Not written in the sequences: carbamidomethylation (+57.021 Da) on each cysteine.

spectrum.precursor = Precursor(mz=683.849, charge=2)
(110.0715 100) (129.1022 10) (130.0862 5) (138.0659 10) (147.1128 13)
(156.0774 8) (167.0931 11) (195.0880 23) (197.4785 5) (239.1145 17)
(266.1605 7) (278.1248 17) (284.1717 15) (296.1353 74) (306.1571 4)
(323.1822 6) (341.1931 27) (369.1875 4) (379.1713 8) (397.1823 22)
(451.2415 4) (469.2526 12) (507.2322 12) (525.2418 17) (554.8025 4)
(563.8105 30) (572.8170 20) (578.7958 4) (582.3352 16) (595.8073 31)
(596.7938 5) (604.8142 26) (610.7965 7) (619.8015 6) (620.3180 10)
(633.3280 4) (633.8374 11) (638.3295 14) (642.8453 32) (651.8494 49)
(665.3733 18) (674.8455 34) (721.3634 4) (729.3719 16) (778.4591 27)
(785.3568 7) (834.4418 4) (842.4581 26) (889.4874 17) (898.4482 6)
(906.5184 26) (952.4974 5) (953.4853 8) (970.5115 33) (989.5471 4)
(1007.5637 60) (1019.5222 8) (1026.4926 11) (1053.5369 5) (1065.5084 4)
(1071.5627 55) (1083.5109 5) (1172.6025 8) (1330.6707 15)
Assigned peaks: 147.1128 is y1; 284.1717 is y2; 341.1931 is y3; 469.2526 is y4; 582.3352 is y5; 729.3719 is y6; 842.4581 is y7; 970.5115 is y8; 1071.5627 is y9; 604.8142 is y10++; 633.3280 is y11++; 296.1353 is b3; 397.1823 is b4; 525.2418 is b5; 638.3295 is b6; 785.3568 is b7; 898.4482 is b8; 610.7965 is b11++; 129.1022 is y1-H2O; 130.0862 is y1-NH3; 266.1605 is y2-H2O; 323.1822 is y3-H2O; 451.2415 is y4-H2O; 665.3733 is y6-CH4SO; 778.4591 is y7-CH4SO; 906.5184 is y8-CH4SO; 953.4853 is y8-NH3; 1007.5637 is y9-CH4SO; 572.8170 is y10-CH4SO++; 595.8073 is y10-H2O++; 278.1248 is b3-H2O; 379.1713 is b4-H2O; 507.2322 is b5-H2O; 620.3180 is b6-H2O; 721.3634 is b7-CH4SO; 834.4418 is b8-CH4SO; 1019.5222 is b10-CH4SO; 1065.5084 is b10-H2O; 369.1875 is a4; 651.8494 is p-CH4SO++; 674.8455 is p-H2O++; 167.0931 is internal GH-CO; 195.0880 is internal GH; 239.1145 is internal HT; 110.0715 is imm(H)
Interpretation: TGHTQLM[+15.9949]LQGHK 99%
Modifications: oxidation on M7 | Molecular formula: C57H95N19O18S | Matched intensity: 83% | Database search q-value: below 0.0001 | Order not fixed by the main ion series: none

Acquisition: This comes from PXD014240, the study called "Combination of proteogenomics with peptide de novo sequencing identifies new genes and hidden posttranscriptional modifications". The sample was obtained from Sordaria macrospora. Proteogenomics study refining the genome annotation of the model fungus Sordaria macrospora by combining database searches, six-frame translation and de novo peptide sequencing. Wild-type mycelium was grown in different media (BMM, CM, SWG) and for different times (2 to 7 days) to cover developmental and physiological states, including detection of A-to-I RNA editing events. Conditions of this sample: strain: R19027 (wild type); genotype: wild type; genome: PRJNA391581; material: mycelium; time: 7 days; medium: BMM liquid medium; method: trypsin digestion, pH 8. The proteins were cleaved with trypsin.